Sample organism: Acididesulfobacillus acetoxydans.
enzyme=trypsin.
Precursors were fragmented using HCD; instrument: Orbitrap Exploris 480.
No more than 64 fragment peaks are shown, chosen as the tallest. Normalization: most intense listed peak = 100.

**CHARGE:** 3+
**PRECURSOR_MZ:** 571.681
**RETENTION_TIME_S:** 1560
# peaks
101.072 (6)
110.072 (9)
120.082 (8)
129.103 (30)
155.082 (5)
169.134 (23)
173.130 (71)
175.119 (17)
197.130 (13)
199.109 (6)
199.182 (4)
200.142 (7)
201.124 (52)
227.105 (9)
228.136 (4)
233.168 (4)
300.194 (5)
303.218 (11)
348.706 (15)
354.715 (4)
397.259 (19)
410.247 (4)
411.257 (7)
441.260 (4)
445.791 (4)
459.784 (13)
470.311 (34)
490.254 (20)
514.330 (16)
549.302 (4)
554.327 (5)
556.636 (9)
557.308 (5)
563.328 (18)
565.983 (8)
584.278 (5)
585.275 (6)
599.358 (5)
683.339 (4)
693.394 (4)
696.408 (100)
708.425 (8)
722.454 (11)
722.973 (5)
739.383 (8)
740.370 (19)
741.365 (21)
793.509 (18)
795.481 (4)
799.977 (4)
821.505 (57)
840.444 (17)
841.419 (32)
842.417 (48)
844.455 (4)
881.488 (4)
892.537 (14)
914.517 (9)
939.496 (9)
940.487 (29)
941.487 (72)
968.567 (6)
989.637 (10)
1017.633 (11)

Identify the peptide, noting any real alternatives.
VGQRLPGLPVPEPVVR (high, 99%)

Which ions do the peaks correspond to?
175.119	y1 +R
470.311	y4 +PVV
599.358	y5 +E
696.408	y6 +P
348.706	y6++
795.481	y7 +V
892.537	y8 +P
441.260	b4
708.425	b7 +LPG
354.715	b7++
821.505	b8 +L
411.257	b8++
459.784	b9++ +P
1017.633	b10 +V
129.103	a2
793.509	a8
989.637	a10
101.072	Imm-Q

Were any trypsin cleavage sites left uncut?
Total missed: 1 (after R4).

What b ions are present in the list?
b4, b7, b8, b9 and b10.